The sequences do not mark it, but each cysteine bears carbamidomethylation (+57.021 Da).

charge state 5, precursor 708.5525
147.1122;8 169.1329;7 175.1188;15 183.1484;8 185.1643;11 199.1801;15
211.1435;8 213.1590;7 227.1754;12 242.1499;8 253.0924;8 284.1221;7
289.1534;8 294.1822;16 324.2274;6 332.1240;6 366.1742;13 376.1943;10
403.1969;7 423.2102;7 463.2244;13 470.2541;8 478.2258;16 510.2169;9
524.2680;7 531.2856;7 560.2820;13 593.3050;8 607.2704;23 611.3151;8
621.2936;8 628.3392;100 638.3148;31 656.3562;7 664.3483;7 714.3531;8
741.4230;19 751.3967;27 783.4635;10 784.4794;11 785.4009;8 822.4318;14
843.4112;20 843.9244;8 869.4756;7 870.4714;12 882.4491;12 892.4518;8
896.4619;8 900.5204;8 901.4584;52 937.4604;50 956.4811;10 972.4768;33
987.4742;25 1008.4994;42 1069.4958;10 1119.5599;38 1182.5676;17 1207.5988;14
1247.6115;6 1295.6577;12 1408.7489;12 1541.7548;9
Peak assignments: y1 175.1188 | y4 531.2856 | y5 628.3392 | y6 741.4230 | y7 901.4584 | y8 972.4768 | y9 1119.5599 | y10 1247.6115 | b2 253.0924 | b3 366.1742 | b4 463.2244 | b5 560.2820 | b7 714.3531 | b8 843.4112 | b10 1069.4958 | b11 1182.5676 | b12 1295.6577 | b13 1408.7489 | y5-NH3 611.3151 | internal LP-CO 183.1484 | internal LI-CO 199.1801 | internal LP 211.1435 | internal LI 227.1754 | internal IQ 242.1499 | internal PGE 284.1221 | internal PLI 324.2274 | internal PPPGE 478.2258 | internal PPGEE 510.2169 | internal PPPGEE 607.2704 | internal PPPMIQ 664.3483
Best candidate: DHLPPPGEEPLILMCGPPPMIQFACLPNLER (prob. 99%)
PTMs: only the fixed ones
Formula: C158H248N40O44S4
Mass error: -0.6 ppm
Share of listed intensity explained: 54%
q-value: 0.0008

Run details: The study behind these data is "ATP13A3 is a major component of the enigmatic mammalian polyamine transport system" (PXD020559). Organism(s): Cricetulus griseus. The sample: strain: CHO cells; material: cells; extract: membrane fraction. Proteolytic enzyme: trypsin. Instrument of acquisition: Q Exactive HF. Fragment m/z values are singly charged equivalents where a charge could be assigned, and as recorded otherwise.